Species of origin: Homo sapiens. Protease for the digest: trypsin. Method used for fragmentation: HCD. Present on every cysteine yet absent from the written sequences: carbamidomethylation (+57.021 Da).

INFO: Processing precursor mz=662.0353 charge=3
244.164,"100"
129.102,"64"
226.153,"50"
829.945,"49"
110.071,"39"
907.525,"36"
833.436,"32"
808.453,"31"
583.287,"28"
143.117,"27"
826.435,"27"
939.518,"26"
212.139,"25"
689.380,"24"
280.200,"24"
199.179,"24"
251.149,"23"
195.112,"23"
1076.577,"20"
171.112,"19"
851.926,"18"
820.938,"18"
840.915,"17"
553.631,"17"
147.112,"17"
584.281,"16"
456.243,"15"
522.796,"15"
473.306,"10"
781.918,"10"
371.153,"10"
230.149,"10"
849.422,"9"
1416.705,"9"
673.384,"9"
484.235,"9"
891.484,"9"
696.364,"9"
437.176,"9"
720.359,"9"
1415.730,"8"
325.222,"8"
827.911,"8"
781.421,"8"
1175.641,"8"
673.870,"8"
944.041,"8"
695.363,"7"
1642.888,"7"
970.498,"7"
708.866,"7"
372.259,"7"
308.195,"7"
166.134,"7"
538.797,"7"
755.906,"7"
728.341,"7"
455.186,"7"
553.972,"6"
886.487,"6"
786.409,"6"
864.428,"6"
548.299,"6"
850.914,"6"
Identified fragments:
ion	m/z
y1	147.112
y2	244.164
y3	372.259
y4	473.306
y6	689.380
y7	826.435
y8	939.518
y9	1076.577
y9²⁺	538.797
y10	1175.641
y12²⁺	673.384
y14²⁺	781.421
y15²⁺	829.945
y15³⁺	553.631
y16²⁺	886.487
b7	696.364
y1-H2O	129.102
y2-H2O	226.153
y15-H2O²⁺	820.938
b2-H2O	195.112
b3-H2O	308.195
int. PSEG	371.153
int. HSET	455.186
int. ETKP	456.243
int. PSEGI	484.235
imm. H	110.071
y14²⁺ isotope	781.918
Ranking:
#1 (+42.01)-GLLPSEGIVHLHSETKPK | very likely
Precursor mass error: +2.6 ppm; Bond coverage: 14 of 17; Protein: Testis-expressed protein 9 (TEX9, Q8N6V9); Position in protein: 89-106; Protein's organism: Homo sapiens; Precursor neutral mass: 1983.084 Da; Order not shown by the fragments: G1-L2, S5-E6, S13-E14